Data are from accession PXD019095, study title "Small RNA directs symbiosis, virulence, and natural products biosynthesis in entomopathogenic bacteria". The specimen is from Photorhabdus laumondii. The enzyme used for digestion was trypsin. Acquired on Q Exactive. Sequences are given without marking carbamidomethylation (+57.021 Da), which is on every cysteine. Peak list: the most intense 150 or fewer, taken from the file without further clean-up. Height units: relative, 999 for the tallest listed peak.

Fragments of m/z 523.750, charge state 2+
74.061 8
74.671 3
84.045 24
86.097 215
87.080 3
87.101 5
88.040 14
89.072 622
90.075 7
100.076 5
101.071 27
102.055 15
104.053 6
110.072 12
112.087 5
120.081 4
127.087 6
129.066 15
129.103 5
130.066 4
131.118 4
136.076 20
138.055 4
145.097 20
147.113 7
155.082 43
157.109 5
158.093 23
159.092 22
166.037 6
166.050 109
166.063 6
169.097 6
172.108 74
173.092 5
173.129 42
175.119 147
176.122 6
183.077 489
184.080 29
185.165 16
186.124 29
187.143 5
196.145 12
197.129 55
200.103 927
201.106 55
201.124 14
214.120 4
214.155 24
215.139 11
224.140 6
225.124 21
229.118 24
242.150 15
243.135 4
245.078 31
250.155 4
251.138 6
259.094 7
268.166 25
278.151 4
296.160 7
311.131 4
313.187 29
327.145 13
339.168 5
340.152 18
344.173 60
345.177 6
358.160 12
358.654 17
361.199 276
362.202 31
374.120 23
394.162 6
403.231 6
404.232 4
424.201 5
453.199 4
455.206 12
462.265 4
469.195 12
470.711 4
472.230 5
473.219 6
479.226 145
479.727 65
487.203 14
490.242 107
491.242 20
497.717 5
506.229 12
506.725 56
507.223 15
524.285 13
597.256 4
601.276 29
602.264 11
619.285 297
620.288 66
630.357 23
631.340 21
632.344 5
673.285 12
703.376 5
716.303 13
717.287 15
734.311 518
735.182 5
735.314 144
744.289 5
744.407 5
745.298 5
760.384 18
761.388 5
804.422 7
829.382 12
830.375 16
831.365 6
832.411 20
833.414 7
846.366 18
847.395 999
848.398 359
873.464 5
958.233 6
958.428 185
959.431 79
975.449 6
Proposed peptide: AQLDEEWR
Posterior probability: 99%
PTMs: none
Formula: C45H67N13O16
Cleavages seen: 7 of 7
Protein match: Hemin-degrading factor (GPY51_01925, A0A6L9JJ53)
Residues: 184-191
Organism: Photorhabdus laumondii
Ion assignments:
mz,ion
175.119,y1
361.199,y2
490.242,y3
619.285,y4
734.311,y5
847.395,y6
424.201,y6(2+)
975.449,y7
200.103,b2
313.187,b3
157.109,y1-H2O
158.093,y1-NH3
344.173,y2-NH3
472.230,y3-H2O
473.219,y3-NH3
601.276,y4-H2O
716.303,y5-H2O
717.287,y5-NH3
358.654,y5-H2O(2+)
829.382,y6-H2O
830.375,y6-NH3
958.428,y7-NH3
479.226,y7-H2O(2+)
183.077,b2-NH3
296.160,b3-NH3
172.108,a2
201.124,LD-CO internal
214.155,QL-CO internal
229.118,LD internal
242.150,QL internal
245.078,DE internal
259.094,EE internal
340.152,LDE-H2O internal
358.160,LDE internal
374.120,DEE internal
487.203,LDEE internal
84.045,imm E-H2O
86.097,imm L/I
88.040,imm D
101.071,imm Q
102.055,imm E
112.087,imm R-NH3
159.092,imm W
87.101,imm L/I M+1
176.122,y1 M+1
184.080,b2-NH3 M+1
201.106,b2 M+1
345.177,y2-NH3 M+1
362.202,y2 M+1
479.727,y7-H2O(2+) M+1
491.242,y3 M+1
620.288,y4 M+1
735.314,y5 M+1
831.365,y6-NH3 M+1
848.398,y6 M+1
959.431,y7-NH3 M+1